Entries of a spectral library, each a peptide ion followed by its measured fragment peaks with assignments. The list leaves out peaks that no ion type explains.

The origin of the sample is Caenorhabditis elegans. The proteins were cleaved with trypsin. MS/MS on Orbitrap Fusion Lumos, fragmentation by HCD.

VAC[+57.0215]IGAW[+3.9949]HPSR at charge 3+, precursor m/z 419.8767
moz=110.072, int=11.5, annotation=imm. H
moz=133.043, int=16.7, annotation=imm. C(cam)
moz=143.119, int=27.2, annotation=a2+
moz=171.114, int=20.4, annotation=b2+
moz=175.120, int=32.3, annotation=y1+
moz=204.081, int=9.2, annotation=int. AC[+57.0215]-CO
moz=232.076, int=31.9, annotation=int. AC[+57.0215]
moz=242.151, int=4.5, annotation=int. IGA
moz=246.129, int=75.0, annotation=int. C[+57.0215]I-CO
moz=262.151, int=4.4, annotation=y2+
moz=274.124, int=13.5, annotation=int. C[+57.0215]I
moz=331.146, int=21.5, annotation=b3+
moz=335.164, int=5.3, annotation=y5-NH3++
moz=341.199, int=7.3, annotation=y3-H2O+
moz=342.178, int=5.2, annotation=y3-NH3+
moz=343.672, int=5.0, annotation=y5++
moz=359.206, int=85.8, annotation=y3+
moz=407.705, int=28.7, annotation=y7++
moz=456.199, int=5.2, annotation=int. GAW[+3.9949]H
moz=464.247, int=13.9, annotation=y8++
moz=496.267, int=47.0, annotation=y4+
moz=544.258, int=7.8, annotation=y9++
moz=669.316, int=12.6, annotation=y5-NH3+
moz=686.344, int=24.5, annotation=y5+
moz=757.381, int=16.2, annotation=y6+
moz=796.396, int=4.3, annotation=y7-H2O+
moz=797.377, int=5.6, annotation=y7-NH3+
moz=814.401, int=100.0, annotation=y7+
moz=927.485, int=23.6, annotation=y8+
Est. probability: 0.90